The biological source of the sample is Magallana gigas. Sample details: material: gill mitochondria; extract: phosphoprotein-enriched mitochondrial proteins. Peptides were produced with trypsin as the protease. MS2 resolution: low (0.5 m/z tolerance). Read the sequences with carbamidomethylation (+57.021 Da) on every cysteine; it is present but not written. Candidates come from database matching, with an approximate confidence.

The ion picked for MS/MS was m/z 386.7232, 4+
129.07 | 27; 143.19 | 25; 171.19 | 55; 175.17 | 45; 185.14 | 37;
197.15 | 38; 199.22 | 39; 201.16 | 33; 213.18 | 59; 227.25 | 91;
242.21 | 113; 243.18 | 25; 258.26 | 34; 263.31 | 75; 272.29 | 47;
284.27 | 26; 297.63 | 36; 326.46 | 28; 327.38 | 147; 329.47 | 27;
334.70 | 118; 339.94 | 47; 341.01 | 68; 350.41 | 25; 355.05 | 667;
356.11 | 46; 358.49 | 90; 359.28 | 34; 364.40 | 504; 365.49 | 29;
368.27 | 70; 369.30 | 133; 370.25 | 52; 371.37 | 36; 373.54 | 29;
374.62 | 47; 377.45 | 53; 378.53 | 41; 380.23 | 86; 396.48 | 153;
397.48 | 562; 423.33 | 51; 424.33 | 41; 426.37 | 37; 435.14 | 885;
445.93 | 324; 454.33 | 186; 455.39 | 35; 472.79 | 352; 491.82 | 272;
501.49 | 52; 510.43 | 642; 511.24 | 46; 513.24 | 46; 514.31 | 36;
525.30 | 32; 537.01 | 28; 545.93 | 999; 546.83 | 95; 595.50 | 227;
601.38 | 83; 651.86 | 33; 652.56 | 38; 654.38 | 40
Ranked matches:
- AGLLVAEVLHAASHR (99%)
Modified residues: none | Monoisotopic mass: 1542.8631 Da | Mass error: +0.4 ppm | Precursor neutral mass: 1542.864 Da
Labelled peaks: y1 = 175.17, y7²⁺ = 396.48, y8²⁺ = 445.93, y9²⁺ = 510.43, y10²⁺ = 545.93, y10³⁺ = 364.40, y11²⁺ = 595.50, y11³⁺ = 397.48, y12³⁺ = 435.14, y13³⁺ = 472.79, y14³⁺ = 491.82, b2 = 129.07, b3 = 242.21, b4 = 355.05, b5 = 454.33, b6 = 525.30, b7 = 654.38, b4 iso1 = 356.11, b5 iso1 = 455.39